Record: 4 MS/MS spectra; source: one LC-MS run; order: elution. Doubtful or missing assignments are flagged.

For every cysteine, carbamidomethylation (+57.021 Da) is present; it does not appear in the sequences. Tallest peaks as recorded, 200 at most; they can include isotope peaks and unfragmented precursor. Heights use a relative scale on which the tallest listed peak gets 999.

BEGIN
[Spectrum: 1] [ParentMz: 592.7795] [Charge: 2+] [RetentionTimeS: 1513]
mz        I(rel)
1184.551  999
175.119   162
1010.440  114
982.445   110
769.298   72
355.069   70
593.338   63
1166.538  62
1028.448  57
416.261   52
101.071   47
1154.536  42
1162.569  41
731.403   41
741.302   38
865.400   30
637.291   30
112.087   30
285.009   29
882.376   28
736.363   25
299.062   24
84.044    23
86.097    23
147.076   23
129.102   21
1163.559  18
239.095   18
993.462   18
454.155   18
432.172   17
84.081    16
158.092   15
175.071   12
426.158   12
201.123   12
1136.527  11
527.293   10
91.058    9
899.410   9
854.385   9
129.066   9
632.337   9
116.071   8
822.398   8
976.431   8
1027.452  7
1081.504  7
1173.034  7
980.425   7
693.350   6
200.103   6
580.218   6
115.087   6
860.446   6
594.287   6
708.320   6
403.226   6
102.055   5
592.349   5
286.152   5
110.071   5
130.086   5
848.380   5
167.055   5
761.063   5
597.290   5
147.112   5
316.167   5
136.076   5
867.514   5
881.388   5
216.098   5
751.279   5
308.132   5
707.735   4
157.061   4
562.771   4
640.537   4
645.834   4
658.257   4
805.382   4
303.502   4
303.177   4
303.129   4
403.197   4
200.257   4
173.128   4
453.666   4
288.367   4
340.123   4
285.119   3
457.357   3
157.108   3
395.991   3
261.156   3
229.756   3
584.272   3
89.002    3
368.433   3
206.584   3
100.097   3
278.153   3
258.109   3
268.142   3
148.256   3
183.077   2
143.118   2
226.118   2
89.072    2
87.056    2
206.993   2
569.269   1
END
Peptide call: TVSSDQTYQR
Certainty: 20%
Alternatives: RYQM(ox)QAESR 15%
More than one peptide fits the precursor and some of the fragments.
Precursor neutral mass: 1183.544 Da
Peak labels (first sequence): imm. Q-NH3 at 84.04; imm. Q at 101.07; imm. R-NH3 at 112.09; imm. Y at 136.08; y(1)-H2O at 157.11; y(1)-NH3 at 158.09; a(2) at 173.13; y(1) at 175.12; b(2) at 201.12; y(2)-NH3 at 286.15; y(2) at 303.18; precursor-NH3^2+ at 584.27; a(8) at 854.39; b(8) at 882.38; a(9) at 982.45; b(9) at 1010.44; precursor at 1184.55

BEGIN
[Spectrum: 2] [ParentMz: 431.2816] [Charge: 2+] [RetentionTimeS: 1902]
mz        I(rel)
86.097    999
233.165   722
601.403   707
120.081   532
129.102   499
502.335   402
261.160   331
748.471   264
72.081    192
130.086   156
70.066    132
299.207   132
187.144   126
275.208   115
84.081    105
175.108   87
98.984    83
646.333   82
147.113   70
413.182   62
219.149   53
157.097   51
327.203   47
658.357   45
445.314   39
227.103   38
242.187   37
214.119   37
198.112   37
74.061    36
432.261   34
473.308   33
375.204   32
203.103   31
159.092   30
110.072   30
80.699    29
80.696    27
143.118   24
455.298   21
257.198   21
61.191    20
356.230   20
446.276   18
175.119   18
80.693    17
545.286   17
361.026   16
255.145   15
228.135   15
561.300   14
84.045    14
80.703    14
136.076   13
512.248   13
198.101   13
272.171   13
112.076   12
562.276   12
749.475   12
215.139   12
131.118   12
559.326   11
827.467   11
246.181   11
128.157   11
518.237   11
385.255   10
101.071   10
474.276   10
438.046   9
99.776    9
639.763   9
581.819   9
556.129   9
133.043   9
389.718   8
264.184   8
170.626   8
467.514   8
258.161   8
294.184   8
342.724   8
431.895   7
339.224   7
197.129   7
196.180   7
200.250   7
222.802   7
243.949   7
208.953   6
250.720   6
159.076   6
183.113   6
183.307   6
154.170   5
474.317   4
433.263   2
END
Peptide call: LFVGGLKK
Certainty: 95%
Alternatives: n/a
Molecular formula: C42H72N10O9; Intensity explained: 78%; Precursor neutral mass: 860.549 Da
Peak labels: imm. V at 72.08; imm. K-NH3 at 84.08; imm. L/I at 86.10; imm. F at 120.08; y(1)-H2O at 129.10; y(1)-NH3 at 130.09; y(1) at 147.11; VG internal at 157.10; VGG internal at 214.12; GGL internal at 228.14; a(2) at 233.17; LK internal at 242.19; y(2)-H2O at 257.20; b(2) at 261.16; y(2) at 275.21; GLK internal at 299.21; VGGL internal at 327.20; GGLK internal at 356.23; y(4) at 445.31; a(5) at 446.28; b(5) at 474.28; y(5) at 502.34; y(6) at 601.40; y(7) at 748.47; y(7) M+1 at 749.48

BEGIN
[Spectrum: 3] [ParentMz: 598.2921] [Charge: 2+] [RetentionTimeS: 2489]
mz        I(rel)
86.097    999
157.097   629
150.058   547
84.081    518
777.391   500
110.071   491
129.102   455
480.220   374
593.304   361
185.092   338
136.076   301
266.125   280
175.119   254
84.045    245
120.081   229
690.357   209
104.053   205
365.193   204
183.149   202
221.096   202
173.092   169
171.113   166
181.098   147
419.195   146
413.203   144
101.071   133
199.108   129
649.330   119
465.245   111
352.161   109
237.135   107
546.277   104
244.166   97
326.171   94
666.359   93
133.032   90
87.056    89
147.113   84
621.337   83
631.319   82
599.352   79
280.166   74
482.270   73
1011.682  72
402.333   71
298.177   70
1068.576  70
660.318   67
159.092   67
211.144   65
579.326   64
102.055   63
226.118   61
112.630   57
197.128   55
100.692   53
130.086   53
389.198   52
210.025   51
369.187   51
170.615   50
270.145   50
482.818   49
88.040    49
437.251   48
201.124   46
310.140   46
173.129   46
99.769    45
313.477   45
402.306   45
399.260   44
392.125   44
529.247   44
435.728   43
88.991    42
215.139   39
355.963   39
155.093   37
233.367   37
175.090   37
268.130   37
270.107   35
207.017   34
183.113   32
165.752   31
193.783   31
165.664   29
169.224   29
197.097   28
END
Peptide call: not identified
Precursor neutral mass: 1194.570 Da

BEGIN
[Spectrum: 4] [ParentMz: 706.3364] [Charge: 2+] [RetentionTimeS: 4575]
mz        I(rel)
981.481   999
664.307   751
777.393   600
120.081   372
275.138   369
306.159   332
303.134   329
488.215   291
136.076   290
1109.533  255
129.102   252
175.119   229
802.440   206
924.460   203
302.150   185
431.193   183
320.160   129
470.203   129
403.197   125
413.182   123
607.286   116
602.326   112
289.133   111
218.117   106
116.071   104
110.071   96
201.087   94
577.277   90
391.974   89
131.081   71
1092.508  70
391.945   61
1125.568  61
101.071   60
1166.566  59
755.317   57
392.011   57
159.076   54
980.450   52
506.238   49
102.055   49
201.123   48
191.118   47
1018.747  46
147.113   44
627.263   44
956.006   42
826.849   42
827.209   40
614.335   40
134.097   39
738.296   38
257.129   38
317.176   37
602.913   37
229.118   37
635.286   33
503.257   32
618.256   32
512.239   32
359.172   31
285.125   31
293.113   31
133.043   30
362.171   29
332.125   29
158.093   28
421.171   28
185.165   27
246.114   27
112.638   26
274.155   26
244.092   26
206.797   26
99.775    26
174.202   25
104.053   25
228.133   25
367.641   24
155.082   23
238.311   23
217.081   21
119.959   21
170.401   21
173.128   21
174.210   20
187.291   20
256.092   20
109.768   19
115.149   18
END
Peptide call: unknown
Precursor neutral mass: 1410.658 Da

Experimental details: The biological material was derived from Schistosoma mansoni. The sample: material: esophageal fragment; time: adult, 45 days after mouse infection. Enzymatic digestion was performed using trypsin.